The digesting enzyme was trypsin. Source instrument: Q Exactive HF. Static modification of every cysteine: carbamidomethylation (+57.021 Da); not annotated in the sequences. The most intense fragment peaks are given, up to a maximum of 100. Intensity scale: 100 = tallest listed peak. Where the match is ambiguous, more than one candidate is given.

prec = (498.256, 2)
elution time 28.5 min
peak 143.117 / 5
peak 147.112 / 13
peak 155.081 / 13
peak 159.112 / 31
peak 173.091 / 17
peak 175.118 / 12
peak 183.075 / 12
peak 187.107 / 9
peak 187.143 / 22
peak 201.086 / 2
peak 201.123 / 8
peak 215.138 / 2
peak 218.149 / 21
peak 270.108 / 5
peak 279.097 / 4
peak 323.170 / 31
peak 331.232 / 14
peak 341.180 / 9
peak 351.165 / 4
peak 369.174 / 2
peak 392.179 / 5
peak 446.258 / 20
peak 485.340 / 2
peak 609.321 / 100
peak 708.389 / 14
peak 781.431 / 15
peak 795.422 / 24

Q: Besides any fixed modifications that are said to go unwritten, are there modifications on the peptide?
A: No, there is none to report.

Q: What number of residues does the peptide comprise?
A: 9 residues in total.

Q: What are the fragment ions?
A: 147.112 is y1, 159.112 is int(SV-CO), 173.091 is a2, 183.075 is b2-H2O, 187.107 is int(SV), 201.086 is b2, 201.123 is y2-NH3, 218.149 is y2, 270.108 is b3-H2O, 279.097 is int(YD), 331.232 is y3, 369.174 is b4-H2O, 392.179 is int(YDI), 446.258 is y4, 609.321 is y5, 708.389 is y6, 795.422 is y7

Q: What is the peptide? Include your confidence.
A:
1) EASVYDIAK (0.99)